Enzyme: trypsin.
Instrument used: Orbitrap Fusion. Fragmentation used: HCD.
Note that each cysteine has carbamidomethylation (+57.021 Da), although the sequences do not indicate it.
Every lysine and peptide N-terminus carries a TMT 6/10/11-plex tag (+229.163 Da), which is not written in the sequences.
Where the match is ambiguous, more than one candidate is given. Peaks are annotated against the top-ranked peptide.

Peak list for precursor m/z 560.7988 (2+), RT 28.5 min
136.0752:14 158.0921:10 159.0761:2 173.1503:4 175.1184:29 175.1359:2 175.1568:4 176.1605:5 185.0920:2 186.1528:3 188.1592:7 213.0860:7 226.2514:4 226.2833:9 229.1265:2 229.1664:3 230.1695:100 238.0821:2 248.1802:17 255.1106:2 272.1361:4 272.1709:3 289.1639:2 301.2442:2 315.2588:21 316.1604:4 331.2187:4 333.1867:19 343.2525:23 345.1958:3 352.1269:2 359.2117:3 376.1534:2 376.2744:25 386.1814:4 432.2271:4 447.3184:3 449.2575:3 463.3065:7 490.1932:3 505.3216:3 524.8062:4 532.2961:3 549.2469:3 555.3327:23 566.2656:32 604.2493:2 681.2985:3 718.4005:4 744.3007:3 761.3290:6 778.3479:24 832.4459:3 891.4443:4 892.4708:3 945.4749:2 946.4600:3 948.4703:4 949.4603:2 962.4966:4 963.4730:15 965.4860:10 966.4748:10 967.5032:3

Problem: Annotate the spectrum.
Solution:
| m/z | ion |
|---|---|
| 175.1184 | y1 +R |
| 289.1639 | y2 +N |
| 566.2656 | y4 +YN |
| 681.2985 | y5 +D |
| 778.3479 | y6 +P |
| 343.2525 | b1 +L |
| 555.3327 | b3 +PD |
| 718.4005 | b4 +Y |
| 832.4459 | b5 +N |
| 158.0921 | y1-NH3 |
| 272.1361 | y2-NH3 |
| 386.1814 | y3-NH3 |
| 549.2469 | y4-NH3 |
| 761.3290 | y6-NH3 |
| 315.2588 | a1 |
| 376.1534 | int. PDY |
| 490.1932 | int. PDYN |
| 136.0752 | Imm-Y |
| 230.1695 | intact tag |

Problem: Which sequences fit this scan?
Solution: LPDYNNR
ID confidence: confident

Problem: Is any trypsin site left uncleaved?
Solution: Count: 0.

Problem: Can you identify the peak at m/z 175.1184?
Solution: The ion observed at m/z 175.1184 is y1. It represents the last residue (R), charge 1+.

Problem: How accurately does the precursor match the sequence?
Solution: Since the calculated m/z is 560.8011, the error works out to -4.0 ppm.